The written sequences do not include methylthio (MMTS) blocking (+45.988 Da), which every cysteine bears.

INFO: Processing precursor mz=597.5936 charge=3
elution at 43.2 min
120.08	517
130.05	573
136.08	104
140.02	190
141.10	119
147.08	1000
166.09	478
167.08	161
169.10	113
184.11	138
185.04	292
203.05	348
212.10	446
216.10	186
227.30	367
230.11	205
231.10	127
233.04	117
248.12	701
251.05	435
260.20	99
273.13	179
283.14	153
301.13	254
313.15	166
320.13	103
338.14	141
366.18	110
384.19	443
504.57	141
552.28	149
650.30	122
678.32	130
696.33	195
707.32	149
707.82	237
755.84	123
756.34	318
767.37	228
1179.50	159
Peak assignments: 147.08 is y1, 248.12 is y2, 169.10 is b2, 283.14 is b3, 384.19 is b4, 552.28 is b6, 696.33 is b8, 767.37 is b9, 130.05 is y1-NH3, 230.11 is y2-H2O, 231.10 is y2-NH3, 366.18 is b4-H2O, 678.32 is b8-H2O, 1179.50 is b14-H2O, 141.10 is a2, 184.11 is internal PN-CO, 212.10 is internal PN, 216.10 is internal NT, 313.15 is internal PNT
Match: APNTPASGANGDGSMSQTQ (confidence 90%)
PTMs: none
Theoretical neutral mass: 1789.7537 Da
Share of listed intensity explained: 52%
Backbone bonds with an ion: 8 of 18
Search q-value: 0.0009
Protein match: Protease 1 (P15636)
Position in protein: 287-305
Taxon: Achromobacter lyticus
Termini: one end was not made by the enzyme

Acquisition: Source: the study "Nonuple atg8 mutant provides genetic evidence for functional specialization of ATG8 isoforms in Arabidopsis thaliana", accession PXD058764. Sample from Arabidopsis thaliana. Protein digestion was performed with trypsin. For these measurements the instrument was Orbitrap Exploris 480 and fragmentation was done by HCD.